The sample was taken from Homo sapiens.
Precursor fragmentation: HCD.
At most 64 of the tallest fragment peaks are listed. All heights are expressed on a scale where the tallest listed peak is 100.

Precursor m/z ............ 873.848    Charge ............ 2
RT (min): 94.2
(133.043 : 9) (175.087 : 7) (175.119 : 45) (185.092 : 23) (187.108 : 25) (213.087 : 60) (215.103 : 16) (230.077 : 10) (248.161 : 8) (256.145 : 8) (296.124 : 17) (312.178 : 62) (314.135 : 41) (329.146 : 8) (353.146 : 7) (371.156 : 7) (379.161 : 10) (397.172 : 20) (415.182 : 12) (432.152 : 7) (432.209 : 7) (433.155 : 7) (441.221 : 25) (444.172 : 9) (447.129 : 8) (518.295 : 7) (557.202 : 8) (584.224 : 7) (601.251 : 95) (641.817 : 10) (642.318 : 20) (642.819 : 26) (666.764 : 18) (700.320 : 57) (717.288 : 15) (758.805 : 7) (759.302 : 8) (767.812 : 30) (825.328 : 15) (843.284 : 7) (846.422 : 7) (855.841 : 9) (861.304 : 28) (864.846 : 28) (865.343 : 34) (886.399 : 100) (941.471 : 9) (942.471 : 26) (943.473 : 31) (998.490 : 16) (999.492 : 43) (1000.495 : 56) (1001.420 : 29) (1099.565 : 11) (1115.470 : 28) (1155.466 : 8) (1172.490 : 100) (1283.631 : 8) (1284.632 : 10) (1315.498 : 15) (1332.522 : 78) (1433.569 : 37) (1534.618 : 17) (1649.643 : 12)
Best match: PDTTC(cam)GNDWVC(cam)EHR
Conf.: fairly high, 90%
Modifications: carbamidomethylation on C5 and carbamidomethylation on C11; Chemical formula: C70H103N23O26S2; Theoretical neutral mass: 1745.6886 Da; Explained intensity: 72%; Bond coverage: 13 of 13; Residues the ladder does not order: none
Ions assigned:
133.043: C(cam) immonium
175.119: y(1)
185.092: a(2)
213.087: b(2)
230.077: int. ND
296.124: b(3)-H2O
312.178: y(2)
314.135: b(3)
397.172: b(4)-H2O
415.182: b(4)
441.221: y(3)
447.129: int. C(cam)GND
557.202: b(5)-H2O
584.224: y(4)-NH3
601.251: y(4)
666.764: y(10)++
700.320: y(5)
717.288: y(11)++
758.805: y(12)-H2O++
759.302: y(12)-NH3++
767.812: y(12)++
825.328: y(13)++
861.304: b(8)
864.846: parent-H2O++
865.343: parent-NH3++
886.399: y(6)
1001.420: y(7)
1115.470: y(8)
1155.466: y(9)-NH3
1172.490: y(9)
1315.498: y(10)-NH3
1332.522: y(10)
1433.569: y(11)
1534.618: y(12)
1649.643: y(13)